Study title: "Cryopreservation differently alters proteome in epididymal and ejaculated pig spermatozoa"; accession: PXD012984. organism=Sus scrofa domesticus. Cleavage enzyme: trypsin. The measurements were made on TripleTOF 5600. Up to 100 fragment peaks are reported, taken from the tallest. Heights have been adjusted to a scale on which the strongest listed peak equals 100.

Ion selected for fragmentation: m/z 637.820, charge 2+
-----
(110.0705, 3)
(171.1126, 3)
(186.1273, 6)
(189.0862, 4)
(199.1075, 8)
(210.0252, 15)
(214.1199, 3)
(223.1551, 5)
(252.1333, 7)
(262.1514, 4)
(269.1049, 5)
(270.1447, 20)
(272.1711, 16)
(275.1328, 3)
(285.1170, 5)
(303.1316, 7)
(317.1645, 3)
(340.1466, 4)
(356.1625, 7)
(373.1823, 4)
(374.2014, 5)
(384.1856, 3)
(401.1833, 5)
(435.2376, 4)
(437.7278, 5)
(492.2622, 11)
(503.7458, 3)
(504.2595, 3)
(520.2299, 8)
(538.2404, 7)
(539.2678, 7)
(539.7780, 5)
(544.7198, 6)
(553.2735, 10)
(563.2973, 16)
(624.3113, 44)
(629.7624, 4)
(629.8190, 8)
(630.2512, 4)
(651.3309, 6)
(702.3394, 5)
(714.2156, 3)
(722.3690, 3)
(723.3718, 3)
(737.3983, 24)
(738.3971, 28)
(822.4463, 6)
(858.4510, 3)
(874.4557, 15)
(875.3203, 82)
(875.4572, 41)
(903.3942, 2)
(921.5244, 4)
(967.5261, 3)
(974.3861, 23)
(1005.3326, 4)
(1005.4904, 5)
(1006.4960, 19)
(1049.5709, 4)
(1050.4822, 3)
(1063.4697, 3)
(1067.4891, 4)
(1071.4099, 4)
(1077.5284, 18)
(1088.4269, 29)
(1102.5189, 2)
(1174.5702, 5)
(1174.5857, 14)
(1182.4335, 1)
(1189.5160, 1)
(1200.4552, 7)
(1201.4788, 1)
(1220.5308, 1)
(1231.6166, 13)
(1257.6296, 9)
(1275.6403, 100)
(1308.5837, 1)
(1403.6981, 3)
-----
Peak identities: 110.0705 imm. H, 171.1126 a2, 199.1075 b2, 252.1333 b3-H2O, 262.1514 y2, 270.1447 b3, 317.1645 b6-H2O²⁺, 340.1466 int AMH, 373.1823 y3-NH3, 401.1833 b4, 437.7278 y7²⁺, 520.2299 b5-H2O, 538.2404 b5, 553.2735 y4, 624.3113 y5, 651.3309 b6, 722.3690 b7, 737.3983 y6, 874.4557 y7, 1005.4904 y8
Peptide: TPAMHIAYQSR
Estimated confidence: 99%
Share of listed intensity explained: 24%; Backbone bonds with an ion: 7 of 10; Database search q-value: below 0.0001; Source protein: Actin-like protein 7A (ACTL7A, A0A8D1FNL3); Order taken from the database: T1-P2, Y8-Q9, S10-R11